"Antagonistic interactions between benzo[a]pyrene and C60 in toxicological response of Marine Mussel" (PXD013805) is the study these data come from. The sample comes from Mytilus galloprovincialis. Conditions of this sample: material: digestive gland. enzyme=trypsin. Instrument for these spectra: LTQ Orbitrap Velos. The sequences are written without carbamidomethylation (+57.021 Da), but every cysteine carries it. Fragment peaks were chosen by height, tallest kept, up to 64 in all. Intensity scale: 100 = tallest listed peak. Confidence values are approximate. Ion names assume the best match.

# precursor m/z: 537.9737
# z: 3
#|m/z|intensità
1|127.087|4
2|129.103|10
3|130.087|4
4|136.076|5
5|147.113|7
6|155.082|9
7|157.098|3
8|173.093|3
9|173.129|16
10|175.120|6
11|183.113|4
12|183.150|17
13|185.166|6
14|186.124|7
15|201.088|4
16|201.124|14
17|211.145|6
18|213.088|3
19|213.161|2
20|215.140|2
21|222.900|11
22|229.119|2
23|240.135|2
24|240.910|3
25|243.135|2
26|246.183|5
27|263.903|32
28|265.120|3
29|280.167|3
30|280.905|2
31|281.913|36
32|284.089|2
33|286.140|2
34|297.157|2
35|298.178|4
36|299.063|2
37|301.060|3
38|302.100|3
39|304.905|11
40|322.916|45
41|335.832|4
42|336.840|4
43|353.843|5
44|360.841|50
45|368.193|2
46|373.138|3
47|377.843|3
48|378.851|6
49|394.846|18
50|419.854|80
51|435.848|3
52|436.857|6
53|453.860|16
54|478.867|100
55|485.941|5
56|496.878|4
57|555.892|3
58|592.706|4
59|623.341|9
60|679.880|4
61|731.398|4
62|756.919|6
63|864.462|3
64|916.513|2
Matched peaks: 147.113 y1, 246.183 y2, 731.398 y7, 916.513 y9, 623.341 y12 2+, 679.880 y13 2+, 485.941 y14 3+, 756.919 y15 2+, 157.098 b2, 130.087 y1-NH3, 129.103 a2
Top candidate: VGPLSLEGKAEGDLVK
Probability correct: 90%
Modifications: none
Molecular formula: C71H122N18O24
Calculated monoisotopic mass: 1610.8879 Da
Mass error: +7.0 ppm
Explained intensity: 9%
Bonds covered: 8 of 15
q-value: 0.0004
Source protein: Troponin I (MGAL_10B028656, A0A8B6HST1)
Taxon: Mytilus galloprovincialis
Neutral mass: 1610.899 Da
Order not fixed by the main ion series: S5-E7, G8-K9, A10-L14